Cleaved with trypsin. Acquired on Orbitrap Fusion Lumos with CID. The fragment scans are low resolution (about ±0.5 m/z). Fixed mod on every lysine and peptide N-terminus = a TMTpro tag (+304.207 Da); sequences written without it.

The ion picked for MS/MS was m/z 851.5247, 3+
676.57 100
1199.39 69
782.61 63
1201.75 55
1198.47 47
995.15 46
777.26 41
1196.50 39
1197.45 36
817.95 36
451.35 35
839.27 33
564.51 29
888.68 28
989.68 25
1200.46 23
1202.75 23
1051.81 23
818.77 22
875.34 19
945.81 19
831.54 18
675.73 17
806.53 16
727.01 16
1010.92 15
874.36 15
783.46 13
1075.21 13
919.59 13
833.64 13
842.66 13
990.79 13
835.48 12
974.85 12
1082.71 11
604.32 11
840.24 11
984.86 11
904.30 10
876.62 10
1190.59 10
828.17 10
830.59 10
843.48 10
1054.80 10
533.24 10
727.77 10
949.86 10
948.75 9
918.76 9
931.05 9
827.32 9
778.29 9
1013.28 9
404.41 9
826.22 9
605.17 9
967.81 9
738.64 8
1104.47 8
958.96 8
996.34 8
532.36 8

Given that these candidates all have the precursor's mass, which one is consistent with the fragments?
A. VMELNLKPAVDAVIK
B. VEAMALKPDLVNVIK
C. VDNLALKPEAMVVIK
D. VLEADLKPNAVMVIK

B fits best.

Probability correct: 0.99
Peak assignments: 451.35 is y1; 564.51 is y2; 876.62 is y5; 989.68 is y6; 1201.75 is y8; 817.95 is y9^2+; 874.36 is y10^2+; 1010.92 is y13^2+; 1075.21 is y14^2+; 533.24 is b2; 604.32 is b3; 806.53 is b5; 919.59 is b6; 676.57 is b7^2+; 782.61 is b9^2+; 839.27 is b10^2+; 888.68 is b11^2+; 945.81 is b12^2+; 995.15 is b13^2+; 1051.81 is b14^2+; 990.79 is y6 13C; 1202.75 is y8 13C